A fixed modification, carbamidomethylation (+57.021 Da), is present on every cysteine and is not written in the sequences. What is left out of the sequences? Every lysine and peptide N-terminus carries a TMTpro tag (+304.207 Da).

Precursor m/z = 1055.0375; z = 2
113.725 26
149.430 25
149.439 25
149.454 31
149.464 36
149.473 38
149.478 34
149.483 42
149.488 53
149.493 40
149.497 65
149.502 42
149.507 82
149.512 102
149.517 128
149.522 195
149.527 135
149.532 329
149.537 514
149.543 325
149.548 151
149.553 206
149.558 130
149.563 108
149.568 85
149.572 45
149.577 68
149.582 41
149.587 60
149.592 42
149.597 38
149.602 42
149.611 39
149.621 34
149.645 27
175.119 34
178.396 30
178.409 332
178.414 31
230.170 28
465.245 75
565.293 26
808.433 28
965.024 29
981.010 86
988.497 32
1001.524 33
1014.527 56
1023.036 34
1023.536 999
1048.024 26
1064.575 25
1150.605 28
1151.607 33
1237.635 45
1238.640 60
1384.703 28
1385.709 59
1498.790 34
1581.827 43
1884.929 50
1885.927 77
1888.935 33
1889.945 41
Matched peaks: 175.12 y1 | 465.25 b1 | 565.29 y5 | 808.43 b4-CH4SO | 1023.04 prec-CH4SO²⁺ | 1150.61 y11 | 1151.61 y11+i | 1237.64 y12 | 1238.64 y12+i | 1384.70 y13 | 1581.83 b12-CH4SO
Possible peptides: {"CM[Oxidation]LFSSGTVQLTTTSR": "probable, 90%"}
PTMs: oxidation on M2; Calculated monoisotopic mass: 2108.0567 Da; Matched intensity: 7%; Cleavages seen: 6 of 15; Protein: PHD finger protein 6 (PHF6, Q8IWS0); Measured neutral mass: 2108.060 Da; Order taken from the database: M2-L3, S6-L11, T12-S15

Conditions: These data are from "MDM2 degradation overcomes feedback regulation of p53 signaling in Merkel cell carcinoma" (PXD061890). The sample was prepared from Homo sapiens. Cleaved with trypsin. The measurements used Orbitrap Fusion Lumos as the mass spectrometer and HCD for fragmentation.